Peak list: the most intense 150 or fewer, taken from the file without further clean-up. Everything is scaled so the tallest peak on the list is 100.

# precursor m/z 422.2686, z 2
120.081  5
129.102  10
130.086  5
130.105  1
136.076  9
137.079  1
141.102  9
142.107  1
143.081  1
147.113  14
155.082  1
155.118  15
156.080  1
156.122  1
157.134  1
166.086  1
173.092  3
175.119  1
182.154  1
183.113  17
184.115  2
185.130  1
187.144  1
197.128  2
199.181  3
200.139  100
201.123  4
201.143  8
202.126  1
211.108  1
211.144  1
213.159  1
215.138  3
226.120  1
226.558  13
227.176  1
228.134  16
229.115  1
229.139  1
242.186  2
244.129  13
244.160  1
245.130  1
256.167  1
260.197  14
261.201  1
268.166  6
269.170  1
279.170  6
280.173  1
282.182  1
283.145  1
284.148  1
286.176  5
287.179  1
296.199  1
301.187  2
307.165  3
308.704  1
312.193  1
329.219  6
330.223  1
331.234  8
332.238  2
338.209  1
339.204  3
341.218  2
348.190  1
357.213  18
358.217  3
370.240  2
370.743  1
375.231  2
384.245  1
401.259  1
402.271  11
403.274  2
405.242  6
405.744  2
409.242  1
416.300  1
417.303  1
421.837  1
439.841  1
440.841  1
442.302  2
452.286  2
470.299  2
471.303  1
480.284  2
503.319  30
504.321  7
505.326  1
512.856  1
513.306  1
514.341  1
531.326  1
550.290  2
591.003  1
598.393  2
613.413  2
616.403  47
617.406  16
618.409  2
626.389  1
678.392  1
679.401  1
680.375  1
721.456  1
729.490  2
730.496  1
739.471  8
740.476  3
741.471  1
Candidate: NIITAALK
Chance of being right: 0.99
Other contenders: -
Error: +0.1 ppm
Intensity explained: 69%
Cleavages seen: 7 of 7
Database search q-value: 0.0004
From protein: Peptide ABC transporter substrate-binding protein (CBS1_06675, A0ABX5QSF3)
Residues: 425-432
Taxon: Fervidobacterium changbaicum
Measured neutral mass: 842.523 Da
Specificity: one end was not made by the enzyme
Fragment assignments: y1 (147.113), y2 (260.197), y3 (331.234), y4 (402.271), y5 (503.319), y6 (616.403), y6(2+) (308.704), y7 (729.490), b2 (228.134), b3 (341.218), b5 (513.306), y1-18 (129.102), y1-17 (130.086), y2-18 (242.186), y6-18 (598.393), b2-17 (211.108), a2 (200.139), AA internal (143.081), TA-18 internal (155.082), AL-28 internal (157.134), TA internal (173.092), AL internal (185.130), IT-28 internal (187.144), IT-18 internal (197.128), II-28 internal (199.181), IT internal (215.138), TAA-18 internal (226.120), II internal (227.176), TAA internal (244.129), AAL internal (256.167), ITA-18 internal (268.166), ITA internal (286.176), ITAA internal (357.213), y1-18 iso1 (130.105), a2 iso1 (201.143), b2 iso1 (229.139), y2 iso1 (261.201), ITA-18 internal iso1 (269.170), ITA internal iso1 (287.179), y3 iso1 (332.238), ITAA internal iso1 (358.217), y4 iso1 (403.274), y5 iso1 (504.321), y5 iso2 (505.326), y6 iso1 (617.406), y6 iso2 (618.409), y7 iso1 (730.496)

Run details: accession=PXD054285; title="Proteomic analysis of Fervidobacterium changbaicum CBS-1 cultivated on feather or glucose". Species: Fervidobacterium changbaicum. Sample details: strain: CBS-1; genome: CP026721. Digest: trypsin. The instrument used was Orbitrap Exploris 480.